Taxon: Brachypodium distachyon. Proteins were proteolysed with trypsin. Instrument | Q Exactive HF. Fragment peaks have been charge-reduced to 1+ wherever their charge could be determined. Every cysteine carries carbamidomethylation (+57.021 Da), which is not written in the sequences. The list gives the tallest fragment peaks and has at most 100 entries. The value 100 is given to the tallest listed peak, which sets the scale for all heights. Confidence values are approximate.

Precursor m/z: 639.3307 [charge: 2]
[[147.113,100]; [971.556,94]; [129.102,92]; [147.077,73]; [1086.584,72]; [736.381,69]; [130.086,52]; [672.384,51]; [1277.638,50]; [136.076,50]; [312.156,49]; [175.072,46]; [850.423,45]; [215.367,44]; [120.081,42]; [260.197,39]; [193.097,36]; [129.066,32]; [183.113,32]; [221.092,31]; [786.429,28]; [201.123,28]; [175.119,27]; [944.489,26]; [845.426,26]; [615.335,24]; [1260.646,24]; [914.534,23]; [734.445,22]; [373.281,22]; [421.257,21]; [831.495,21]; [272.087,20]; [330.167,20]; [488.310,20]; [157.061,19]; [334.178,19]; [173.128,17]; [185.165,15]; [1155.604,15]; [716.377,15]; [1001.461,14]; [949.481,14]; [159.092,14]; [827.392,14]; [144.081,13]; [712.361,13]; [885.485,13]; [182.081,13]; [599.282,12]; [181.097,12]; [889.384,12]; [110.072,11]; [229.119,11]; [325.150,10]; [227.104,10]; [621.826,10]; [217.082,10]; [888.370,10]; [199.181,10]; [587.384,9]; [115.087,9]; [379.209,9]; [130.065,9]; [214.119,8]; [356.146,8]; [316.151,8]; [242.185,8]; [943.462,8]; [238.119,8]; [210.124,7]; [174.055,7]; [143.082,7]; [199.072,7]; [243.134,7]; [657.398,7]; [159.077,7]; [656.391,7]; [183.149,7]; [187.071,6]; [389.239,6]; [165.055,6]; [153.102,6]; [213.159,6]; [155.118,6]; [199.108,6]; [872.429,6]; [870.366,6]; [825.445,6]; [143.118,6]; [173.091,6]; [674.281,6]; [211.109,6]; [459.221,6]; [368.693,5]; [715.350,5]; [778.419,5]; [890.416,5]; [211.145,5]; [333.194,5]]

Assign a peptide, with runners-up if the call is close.
GYLVETPEELK [0.90]

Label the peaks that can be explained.
y1 147.113
y2 260.197
y3 389.239
y5 615.335
y6 716.377
y7 845.426
y8 944.489
b2 221.092
b3 334.178
y1-H2O 129.102
y1-NH3 130.086
y2-H2O 242.185
a2 193.097
int VET-H2O 312.156
int VET 330.167
int PEE 356.146
imm(Y) 136.076

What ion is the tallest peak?
The peak at m/z 147.113 is the ion y1, which here means the last residue (K), charge 1+.